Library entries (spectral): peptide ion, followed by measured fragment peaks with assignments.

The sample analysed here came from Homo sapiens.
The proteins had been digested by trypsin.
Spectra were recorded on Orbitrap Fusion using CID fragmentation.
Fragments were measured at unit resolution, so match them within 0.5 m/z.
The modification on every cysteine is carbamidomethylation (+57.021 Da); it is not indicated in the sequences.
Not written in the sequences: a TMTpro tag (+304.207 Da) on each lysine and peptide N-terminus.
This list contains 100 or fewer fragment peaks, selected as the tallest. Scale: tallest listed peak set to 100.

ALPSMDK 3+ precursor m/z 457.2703
- 229.17 1%
- 274.79 1%
- 283.75 5%
- 293.68 2%
- 318.10 2%
- 322.23 1%
- 323.16 1%
- 328.45 3%
- 331.41 1%
- 337.33 3% <b4²⁺>
- 340.12 5%
- 340.80 2%
- 346.27 7%
- 348.64 1%
- 349.28 16% <y3²⁺>
- 350.49 1%
- 355.72 2%
- 364.84 1%
- 375.45 2%
- 376.26 2%
- 379.66 3%
- 380.29 2%
- 387.36 2%
- 388.44 5%
- 393.14 2%
- 393.90 32% <b5-H2O²⁺>
- 394.82 2%
- 402.78 29% <b5²⁺>
- 403.92 2%
- 405.44 1%
- 407.78 2%
- 413.20 2%
- 414.32 1%
- 416.99 1%
- 419.80 1%
- 420.72 1%
- 422.05 2%
- 423.11 1%
- 424.21 2%
- 425.46 2%
- 426.63 2%
- 430.27 1%
- 431.15 9%
- 432.36 17% <y5-H2O²⁺>
- 433.37 2%
- 434.34 2%
- 435.34 3%
- 436.33 4%
- 437.56 3%
- 438.47 1%
- 439.42 5%
- 440.36 3%
- 441.35 15% <y5²⁺>
- 442.60 2%
- 443.82 3%
- 445.34 17%
- 446.27 4%
- 447.96 6%
- 448.69 6%
- 450.08 3%
- 451.27 100% <y1>
- 452.25 7% <y1+i>
- 468.37 1%
- 488.45 2%
- 489.39 24% <b2>
- 490.34 4% <b2+i>
- 524.86 1%
- 548.42 2%
- 564.22 2%
- 565.30 5%
- 566.30 42% <y2>
- 567.31 9% <y2+i>
- 620.39 3%
- 639.01 1%
- 655.38 6%
- 656.37 2%
- 673.46 11% <b4>
- 674.42 3% <b4+i>
- 686.38 1%
- 691.44 6%
- 692.39 2%
- 697.40 1%
- 804.47 1%
ID confidence: secure, 99%

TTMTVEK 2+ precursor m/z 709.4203
- 404.31 10%
- 406.15 10% <b1>
- 418.65 5%
- 451.31 29% <y1>
- 452.41 9% <y1+i>
- 507.37 8% <b2>
- 514.40 6%
- 520.32 8%
- 537.27 11%
- 540.74 6%
- 549.17 5%
- 559.52 12%
- 562.21 7%
- 564.01 11%
- 580.37 21% <y2>
- 588.25 10%
- 610.46 5% <a3>
- 616.57 6%
- 620.52 9%
- 625.98 9%
- 626.84 5%
- 635.64 6%
- 638.51 13%
- 643.37 10%
- 644.69 9%
- 645.51 5%
- 648.58 6%
- 650.89 9%
- 651.83 7%
- 660.52 6%
- 661.54 7%
- 663.56 8%
- 667.73 8%
- 671.37 12%
- 674.06 8%
- 678.26 11%
- 679.34 13% <y3>
- 680.73 5%
- 682.00 7%
- 682.97 9%
- 684.74 8%
- 686.76 9%
- 687.38 20%
- 688.35 22%
- 689.40 9%
- 691.36 24%
- 693.43 6%
- 694.25 8%
- 695.01 16%
- 696.15 17%
- 697.43 15%
- 698.27 14%
- 699.17 19%
- 700.59 100% <prec-H2O²⁺>
- 702.41 12%
- 703.26 7%
- 739.40 16% <b4>
- 750.04 8%
- 780.57 21% <y4>
- 781.60 7% <y4+i>
- 792.53 5%
- 794.24 9%
- 811.79 6%
- 820.23 10%
- 837.33 5%
- 838.35 36% <b5>
- 839.43 8% <b5+i>
- 858.33 5%
- 862.59 6%
- 865.12 7%
- 888.66 7%
- 889.87 5%
- 892.21 12%
- 893.21 8%
- 894.17 23%
- 894.81 10%
- 907.53 6%
- 911.57 10% <y5>
- 967.56 19% <b6>
- 968.69 10% <b6+i>
- 983.42 5%
- 984.46 6%
- 985.38 13%
- 986.89 10%
- 1012.62 20% <y6>
- 1013.66 5% <y6+i>
- 1113.65 12%
- 1186.69 7%
- 1188.68 27%
- 1189.83 6%
- 1245.80 8%
- 1257.69 8%
- 1258.81 45%
- 1259.76 28%
- 1260.81 31%
- 1261.88 43%
- 1262.77 38%
- 1263.79 55%
- 1264.81 24%
- 1289.62 5%
ID confidence: secure, 99%

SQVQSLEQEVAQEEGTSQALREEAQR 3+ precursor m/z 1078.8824
- 363.21 2%
- 364.27 4% <a1>
- 365.25 3%
- 374.26 3% <y3>
- 520.37 4% <b2>
- 619.40 4% <b3>
- 632.33 2% <y5>
- 639.44 3%
- 667.45 3%
- 673.33 8%
- 673.93 6%
- 738.10 8% <y13²⁺>
- 747.49 8% <b4>
- 816.48 2%
- 834.60 3% <b5>
- 866.65 2% <y15²⁺>
- 884.77 3%
- 885.69 4%
- 895.70 4%
- 902.09 6% <y16²⁺>
- 929.67 2% <b6-H2O>
- 947.64 5% <b6>
- 948.59 2% <b6+i>
- 951.70 8% <y17²⁺>
- 952.45 3%
- 955.68 3%
- 958.11 25%
- 958.99 3%
- 972.41 2%
- 1007.52 3%
- 1016.11 3%
- 1020.59 2%
- 1046.85 3%
- 1048.35 3%
- 1058.71 5% <b7-H2O>
- 1059.82 5%
- 1060.75 2%
- 1061.69 5%
- 1062.88 4%
- 1063.94 2%
- 1064.68 3%
- 1067.07 8%
- 1067.88 3%
- 1069.74 3%
- 1071.64 2%
- 1134.00 3%
- 1135.97 2%
- 1144.87 5%
- 1145.87 3%
- 1201.25 4% <y21²⁺>
- 1202.03 3%
- 1236.24 2%
- 1244.94 9% <y22²⁺>
- 1299.97 6%
- 1300.86 8%
- 1302.06 3%
- 1308.92 6% <y23²⁺>
- 1309.69 2%
- 1328.69 2%
- 1333.78 6% <b9>
- 1334.83 3% <b9+i>
- 1358.49 13% <y24²⁺>
- 1359.33 2%
- 1366.92 6% <b22²⁺>
- 1413.71 4%
- 1414.45 5%
- 1422.57 8%
- 1423.27 4%
- 1431.51 11% <b23²⁺>
- 1432.69 9%
- 1433.72 3%
- 1436.45 42%
- 1437.45 22%
- 1438.43 2%
- 1457.59 3%
- 1458.60 3%
- 1466.13 7%
- 1466.94 4%
- 1475.78 4%
- 1494.44 3%
- 1503.09 5%
- 1503.87 15% <b11>
- 1504.99 2% <b11+i>
- 1522.09 4%
- 1523.10 4%
- 1529.74 9%
- 1530.96 24% <b25²⁺>
- 1531.93 26%
- 1532.86 5%
- 1538.04 20%
- 1539.03 46%
- 1540.05 100%
- 1540.92 81%
- 1541.80 11%
- 1543.83 2%
- 1553.05 2%
- 1553.96 5%
- 1554.93 4%
- 1760.95 3% <b13>
- 1889.95 3% <b14>
ID confidence: secure, 99%